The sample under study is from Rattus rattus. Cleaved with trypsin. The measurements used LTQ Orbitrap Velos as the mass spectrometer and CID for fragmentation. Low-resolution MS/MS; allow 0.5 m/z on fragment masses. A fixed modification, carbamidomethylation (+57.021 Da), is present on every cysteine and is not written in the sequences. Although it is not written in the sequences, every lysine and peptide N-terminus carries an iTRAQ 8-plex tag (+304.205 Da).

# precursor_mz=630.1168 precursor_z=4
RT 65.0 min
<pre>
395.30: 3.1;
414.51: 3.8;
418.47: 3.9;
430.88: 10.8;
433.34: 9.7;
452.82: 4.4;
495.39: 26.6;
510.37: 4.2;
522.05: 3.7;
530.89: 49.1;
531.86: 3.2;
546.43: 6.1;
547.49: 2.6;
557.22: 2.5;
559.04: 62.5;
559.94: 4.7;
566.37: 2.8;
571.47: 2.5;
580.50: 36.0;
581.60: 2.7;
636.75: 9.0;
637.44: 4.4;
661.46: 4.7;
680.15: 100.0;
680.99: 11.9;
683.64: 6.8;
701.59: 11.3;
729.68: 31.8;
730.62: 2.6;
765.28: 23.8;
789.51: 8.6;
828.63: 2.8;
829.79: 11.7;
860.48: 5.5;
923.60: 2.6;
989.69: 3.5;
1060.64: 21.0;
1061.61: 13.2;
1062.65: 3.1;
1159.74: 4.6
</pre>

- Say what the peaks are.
  559.04 [y7(2+)]; 680.15 [y9(2+) +LE]; 729.68 [y10(2+) +V]; 765.28 [y11(2+) +A]; 829.79 [y12(2+) +E]; 433.34 [b1 +Q]; 546.43 [b2 +L]; 661.46 [b3 +D]; 789.51 [b4 +Q]; 860.48 [b5 +A]; 430.88 [b5(2+)]; 989.69 [b6 +E]; 495.39 [b6(2+)]; 1060.64 [b7 +A]; 530.89 [b7(2+)]; 1159.74 [b8 +V]; 580.50 [b8(2+)]; 636.75 [b9(2+) +L]; 701.59 [b10(2+) +E]; 547.49 [b2 13C]; 1061.61 [b7 13C]

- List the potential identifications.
  QLDQAEAVLEPDVVVKR (near certain, 99%)